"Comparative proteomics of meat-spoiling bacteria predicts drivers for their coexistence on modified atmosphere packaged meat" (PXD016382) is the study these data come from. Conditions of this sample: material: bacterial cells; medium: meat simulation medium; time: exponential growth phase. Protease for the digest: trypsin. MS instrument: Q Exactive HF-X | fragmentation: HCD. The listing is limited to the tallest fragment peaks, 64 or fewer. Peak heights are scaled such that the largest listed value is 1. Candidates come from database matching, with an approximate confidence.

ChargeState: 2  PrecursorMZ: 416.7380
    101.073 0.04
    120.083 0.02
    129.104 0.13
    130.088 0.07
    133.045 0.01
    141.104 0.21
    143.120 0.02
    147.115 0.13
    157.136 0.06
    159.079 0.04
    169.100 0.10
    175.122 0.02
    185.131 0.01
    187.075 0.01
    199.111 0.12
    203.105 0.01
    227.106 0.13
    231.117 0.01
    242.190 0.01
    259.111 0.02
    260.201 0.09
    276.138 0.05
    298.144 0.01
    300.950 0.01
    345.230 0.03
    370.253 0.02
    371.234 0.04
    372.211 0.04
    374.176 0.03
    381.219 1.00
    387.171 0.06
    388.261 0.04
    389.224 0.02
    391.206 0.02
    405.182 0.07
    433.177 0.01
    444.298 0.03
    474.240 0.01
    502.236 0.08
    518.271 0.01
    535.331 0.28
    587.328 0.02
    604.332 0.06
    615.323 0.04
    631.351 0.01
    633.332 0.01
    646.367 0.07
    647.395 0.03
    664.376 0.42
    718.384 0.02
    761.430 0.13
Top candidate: APEFQLK (0.99)
Molecular formula: C39H61N9O11 | Mass error: +14.9 ppm | Matched intensity: 88% | Backbone bonds with an ion: 6 of 6 | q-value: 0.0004 | Protein: Lipid hydroperoxide peroxidase (CKN69_11900, A0A7Z8CWE8) | Taxon: Carnobacterium divergens | Measured neutral mass: 831.461 Da | Stretches of unproven order: none
Assigned peaks:
m/z 101.073: immonium Q
m/z 120.083: immonium F
m/z 129.104: y1-18
m/z 130.088: y1-17
m/z 141.104: a2
m/z 147.115: y1
m/z 169.100: b2
m/z 199.111: internal PE-28
m/z 227.106: internal PE
m/z 242.190: y2-18
m/z 260.201: y2
m/z 276.138: internal FQ
m/z 298.144: b3
m/z 370.253: y3-18
m/z 371.234: y3-17
m/z 372.211: y6-18^2
m/z 374.176: internal PEF
m/z 381.219: y6^2
m/z 387.171: internal EFQ-18
m/z 388.261: y3
m/z 389.224: internal FQL
m/z 405.182: internal EFQ
m/z 502.236: internal PEFQ
m/z 518.271: internal EFQL
m/z 535.331: y4
m/z 615.323: internal PEFQL
m/z 646.367: y5-18
m/z 664.376: y5
m/z 761.430: y6